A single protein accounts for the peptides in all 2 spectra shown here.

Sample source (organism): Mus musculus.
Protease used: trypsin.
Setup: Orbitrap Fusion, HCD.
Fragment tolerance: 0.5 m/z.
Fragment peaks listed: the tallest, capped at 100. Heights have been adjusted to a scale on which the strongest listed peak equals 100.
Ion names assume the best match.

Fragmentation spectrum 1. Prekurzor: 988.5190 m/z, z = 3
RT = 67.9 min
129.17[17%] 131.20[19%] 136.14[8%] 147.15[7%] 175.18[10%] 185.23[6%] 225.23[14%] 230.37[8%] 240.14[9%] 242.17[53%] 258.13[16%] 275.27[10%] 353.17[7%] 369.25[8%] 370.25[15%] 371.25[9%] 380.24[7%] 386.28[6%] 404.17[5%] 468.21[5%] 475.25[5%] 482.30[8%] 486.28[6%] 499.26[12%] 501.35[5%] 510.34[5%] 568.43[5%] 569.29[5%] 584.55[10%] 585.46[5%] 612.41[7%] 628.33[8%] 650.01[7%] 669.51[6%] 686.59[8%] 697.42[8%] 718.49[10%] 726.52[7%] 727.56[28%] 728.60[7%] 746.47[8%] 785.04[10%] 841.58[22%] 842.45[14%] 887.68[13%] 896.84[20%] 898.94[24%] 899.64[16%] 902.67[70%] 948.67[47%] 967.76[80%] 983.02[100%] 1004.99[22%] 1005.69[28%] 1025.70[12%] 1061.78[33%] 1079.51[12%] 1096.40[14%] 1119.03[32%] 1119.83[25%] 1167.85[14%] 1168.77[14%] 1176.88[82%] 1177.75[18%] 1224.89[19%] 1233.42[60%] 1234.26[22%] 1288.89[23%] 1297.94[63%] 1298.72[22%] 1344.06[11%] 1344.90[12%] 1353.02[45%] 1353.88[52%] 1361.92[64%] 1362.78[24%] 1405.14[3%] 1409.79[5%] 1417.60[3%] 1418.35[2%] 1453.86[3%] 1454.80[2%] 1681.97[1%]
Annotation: 129.17 y1-H2O; 147.15 y1; 225.23 b2-NH3; 242.17 b2; 258.13 y2-NH3; 275.27 y2; 353.17 b3-NH3; 370.25 b3; 386.28 y3-H2O; 404.17 y3; 482.30 b4-NH3; 499.26 b4; 612.41 b5; 718.49 y6; 727.56 y12++ or b6; 746.47 y19+++; 785.04 y13++ or y20+++; 841.58 y14++; 898.94 y15++; 948.67 y16++; 1004.99 y17++; 1061.78 y18++; 1119.03 y19++; 1176.88 y20++; 1233.42 y21++; 1288.89 y22-H2O++; 1297.94 y22++; 1361.92 y23++; 1453.86 y12; 1454.80 y12 13C; 1681.97 y14
Proposed peptide: LQQELDDLLVDLDHQRQSVSNLEKK, 0.99

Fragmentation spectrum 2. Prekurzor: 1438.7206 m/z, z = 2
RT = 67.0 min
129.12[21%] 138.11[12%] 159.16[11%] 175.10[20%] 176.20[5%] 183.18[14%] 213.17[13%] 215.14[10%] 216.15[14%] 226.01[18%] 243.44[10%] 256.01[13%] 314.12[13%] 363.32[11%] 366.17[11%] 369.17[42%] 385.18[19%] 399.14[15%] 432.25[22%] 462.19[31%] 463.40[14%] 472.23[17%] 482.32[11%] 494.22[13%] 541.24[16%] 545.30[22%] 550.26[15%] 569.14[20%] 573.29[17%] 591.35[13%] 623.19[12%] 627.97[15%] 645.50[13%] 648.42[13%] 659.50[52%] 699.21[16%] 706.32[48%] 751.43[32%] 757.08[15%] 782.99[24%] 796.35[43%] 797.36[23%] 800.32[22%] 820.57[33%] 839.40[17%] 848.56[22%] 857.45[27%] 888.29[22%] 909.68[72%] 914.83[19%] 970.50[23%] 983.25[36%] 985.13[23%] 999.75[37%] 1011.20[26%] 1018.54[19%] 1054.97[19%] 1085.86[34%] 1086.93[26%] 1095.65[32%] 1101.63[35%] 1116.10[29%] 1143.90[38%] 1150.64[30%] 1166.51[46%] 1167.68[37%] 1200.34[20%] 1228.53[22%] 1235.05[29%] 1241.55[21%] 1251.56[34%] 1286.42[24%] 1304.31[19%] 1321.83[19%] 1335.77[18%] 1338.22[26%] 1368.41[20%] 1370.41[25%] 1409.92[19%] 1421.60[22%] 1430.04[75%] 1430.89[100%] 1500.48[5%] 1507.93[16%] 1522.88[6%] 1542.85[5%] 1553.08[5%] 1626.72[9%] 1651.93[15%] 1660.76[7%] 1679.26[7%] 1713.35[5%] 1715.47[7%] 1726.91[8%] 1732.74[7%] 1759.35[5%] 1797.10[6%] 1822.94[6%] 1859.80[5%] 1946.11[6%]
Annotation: 175.10 y1; 363.32 b3; 432.25 y3; 462.19 b4; 545.30 y4; 573.29 b5-H2O; 591.35 b5; 659.50 y5; 706.32 b6; 796.35 y6; 797.36 y6 13C; 909.68 y7; 985.13 y17++; 1085.86 y19++; 1095.65 y9; 1143.90 y20++; 1150.64 b10; 1166.51 y10; 1167.68 y10 13C; 1251.56 b11; 1321.83 y23++; 1409.92 y12; 1430.04 parent-H2O++; 1522.88 y13; 1726.91 y15; 1822.94 y16-NH3
Proposed peptide: FSKVEDMAELTCLNEASVLHNLKER, 0.99

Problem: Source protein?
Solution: Myosin-9 (Myh9, Q8VDD5).